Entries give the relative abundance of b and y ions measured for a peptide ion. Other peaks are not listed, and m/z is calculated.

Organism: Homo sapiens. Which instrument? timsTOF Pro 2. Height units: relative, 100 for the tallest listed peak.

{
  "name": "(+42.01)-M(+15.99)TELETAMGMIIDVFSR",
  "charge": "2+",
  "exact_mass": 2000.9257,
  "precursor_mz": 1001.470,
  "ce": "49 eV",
  "mz_values": [409.219, 420.144, 508.288, 533.228, 623.315, 662.270, 736.399, 763.318, 834.355, 849.483, 965.395, 980.523, 1022.417, 1037.545, 1153.457, 1168.585, 1239.622, 1266.542, 1340.670, 1469.713, 1582.797],
  "intensity_values": [38, 56, 45, 98, 86, 87, 100, 43, 43, 42, 50, 22, 34, 51, 24, 22, 34, 38, 35, 13, 31],
  "annotation": ["y3", "b3", "y4", "b4", "y5", "b5", "y6", "b6", "b7", "y7", "b8", "y8", "b9", "y9", "b10", "y10", "y11", "b11", "y12", "y13", "y14"]
}

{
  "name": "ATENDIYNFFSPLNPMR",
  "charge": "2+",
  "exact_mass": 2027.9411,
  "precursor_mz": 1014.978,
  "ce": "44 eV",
  "mz_values": [302.135, 403.212, 416.178, 517.255, 531.205, 630.339, 644.289, 727.392, 807.352, 814.424, 921.395, 961.492, 1068.463, 1108.561, 1215.532, 1222.604, 1302.564, 1385.667, 1399.616, 1498.751, 1626.743],
  "intensity_values": [17, 60, 19, 34, 27, 28, 52, 87, 17, 100, 26, 71, 28, 28, 19, 37, 22, 32, 13, 16, 30],
  "annotation": ["b3", "y3", "b4", "y4", "b5", "y5", "b6", "y6", "b7", "y7", "b8", "y8", "b9", "y9", "b10", "y10", "b11", "y11", "b12", "y12", "b14"]
}

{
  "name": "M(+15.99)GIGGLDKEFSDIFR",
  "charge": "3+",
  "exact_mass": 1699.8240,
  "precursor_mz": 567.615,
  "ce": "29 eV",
  "mz_values": [318.148, 521.272, 550.298, 578.785, 637.330, 660.302, 692.349, 777.402, 784.399, 913.441, 917.440, 1041.536],
  "intensity_values": [62, 69, 43, 100, 55, 57, 50, 58, 40, 44, 33, 81],
  "annotation": ["b3", "y8²⁺", "y4", "y9²⁺", "y5", "b7", "y12²⁺", "y14²⁺", "y6", "y7", "b9", "y8"]
}

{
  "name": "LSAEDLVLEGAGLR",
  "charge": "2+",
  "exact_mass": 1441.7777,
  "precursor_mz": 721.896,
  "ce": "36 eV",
  "mz_values": [345.224, 401.203, 416.262, 473.283, 516.230, 602.326, 629.314, 715.410, 728.383, 814.478, 841.467, 927.562, 970.509, 1042.589, 1098.568, 1171.632, 1242.669, 1329.701],
  "intensity_values": [47, 46, 41, 84, 22, 69, 63, 90, 44, 100, 51, 89, 41, 45, 61, 26, 28, 29],
  "annotation": ["y3", "b4", "y4", "y5", "b5", "y6", "b6", "y7", "b7", "y8", "b8", "y9", "b9", "y10", "b11", "y11", "y12", "y13"]
}